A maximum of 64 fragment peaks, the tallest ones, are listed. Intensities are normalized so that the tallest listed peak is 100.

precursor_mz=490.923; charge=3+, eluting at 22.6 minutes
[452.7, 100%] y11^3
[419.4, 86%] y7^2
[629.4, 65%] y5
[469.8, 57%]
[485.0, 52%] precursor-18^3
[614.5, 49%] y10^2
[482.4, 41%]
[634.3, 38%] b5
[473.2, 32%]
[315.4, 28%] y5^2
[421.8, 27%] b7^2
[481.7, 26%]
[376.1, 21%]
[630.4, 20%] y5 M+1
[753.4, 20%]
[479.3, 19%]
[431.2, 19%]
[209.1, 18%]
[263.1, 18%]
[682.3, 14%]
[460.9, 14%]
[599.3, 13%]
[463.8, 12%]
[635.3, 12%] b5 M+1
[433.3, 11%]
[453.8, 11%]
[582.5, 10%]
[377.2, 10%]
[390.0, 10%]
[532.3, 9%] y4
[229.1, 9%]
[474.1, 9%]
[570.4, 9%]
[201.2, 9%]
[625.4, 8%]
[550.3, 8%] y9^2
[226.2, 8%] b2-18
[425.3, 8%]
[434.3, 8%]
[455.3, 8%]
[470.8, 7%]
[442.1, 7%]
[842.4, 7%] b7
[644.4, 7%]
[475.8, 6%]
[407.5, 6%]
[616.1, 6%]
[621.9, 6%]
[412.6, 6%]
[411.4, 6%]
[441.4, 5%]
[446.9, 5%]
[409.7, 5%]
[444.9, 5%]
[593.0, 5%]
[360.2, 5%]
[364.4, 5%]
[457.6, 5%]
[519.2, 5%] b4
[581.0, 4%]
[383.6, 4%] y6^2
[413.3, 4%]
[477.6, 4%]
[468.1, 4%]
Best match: DKKM(+15.99)DAHPPRLF
Reliability: 99%
Mods: oxidation on M4 | Theoretical neutral mass: 1469.7449 Da | Share of listed intensity explained: 48% | Cleavages seen: 8 of 11 | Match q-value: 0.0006 | Precursor neutral mass: 1469.747 Da | Peptide ends: one end was not made by the enzyme | Order taken from the database: P9-F12

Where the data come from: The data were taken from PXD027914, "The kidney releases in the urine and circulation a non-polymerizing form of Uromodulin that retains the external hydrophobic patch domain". Sample species: Homo sapiens. The sample: method: Orbitrap Fusion Lumos, chymotrypsin digest, CID. Digestion enzyme: chymotrypsin. Peptides were fragmented with CID. Fragments were measured at unit resolution, so match them within 0.5 m/z.